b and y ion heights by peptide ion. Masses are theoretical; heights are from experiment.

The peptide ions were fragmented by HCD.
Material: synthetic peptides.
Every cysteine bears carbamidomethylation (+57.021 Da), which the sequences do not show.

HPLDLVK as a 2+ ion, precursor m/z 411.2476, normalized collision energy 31
147.113 Th, 100 [y1] | 235.119 Th, 32 [b2] | 246.181 Th, 10 [y2] | 342.718 Th, 14 [y6++] | 359.265 Th, 13 [y3] | 463.230 Th, 16 [b4] | 474.292 Th, 7 [y4] | 576.314 Th, 27 [b5] | 587.376 Th, 10 [y5] | 684.429 Th, 59 [y6]

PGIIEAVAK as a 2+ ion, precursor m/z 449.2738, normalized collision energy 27
147.113 Th, 19 [y1] | 155.081 Th, 55 [b2] | 218.150 Th, 24 [y2] | 268.166 Th, 38 [b3] | 317.218 Th, 7 [y3] | 372.237 Th, 1 [y7++] | 381.250 Th, 10 [b4] | 388.255 Th, 15 [y4] | 510.292 Th, 9 [b5] | 517.298 Th, 31 [y5] |
581.329 Th, 16 [b6] | 630.382 Th, 66 [y6] | 680.398 Th, 8 [b7] | 743.466 Th, 37 [y7] | 751.435 Th, 4 [b8] | 800.488 Th, 100 [y8]

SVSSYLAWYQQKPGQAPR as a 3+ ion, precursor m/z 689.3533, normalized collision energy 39
175.119 Th, 69 [y1] | 187.108 Th, 33 [b2] | 272.172 Th, 12 [y2] | 343.209 Th, 8 [y3] | 586.812 Th, 7 [y10++] | 625.342 Th, 100 [y6] | 715.370 Th, 6 [y12++] | 753.437 Th, 23 [y7] | 881.495 Th, 26 [y8] | 1009.554 Th, 15 [y9] |
1172.617 Th, 18 [y10] | 1358.696 Th, 10 [y11]

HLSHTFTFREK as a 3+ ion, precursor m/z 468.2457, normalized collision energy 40
147.113 Th, 17 [y1] | 238.124 Th, 75 [b4++] | 251.150 Th, 84 [b2] | 276.155 Th, 6 [y2] | 288.648 Th, 39 [b5++] | 290.166 Th, 30 [y4++] | 338.182 Th, 34 [b3] | 340.690 Th, 4 [y5++] | 362.182 Th, 4 [b6++] | 414.224 Th, 4 [y6++] |
432.257 Th, 10 [y3] | 475.241 Th, 30 [b4] | 533.277 Th, 11 [y8++] | 576.289 Th, 8 [b5] | 576.793 Th, 3 [y9++] | 579.325 Th, 41 [y4] | 680.373 Th, 100 [y5] | 827.441 Th, 59 [y6] | 928.489 Th, 25 [y7] | 1065.548 Th, 3 [y8]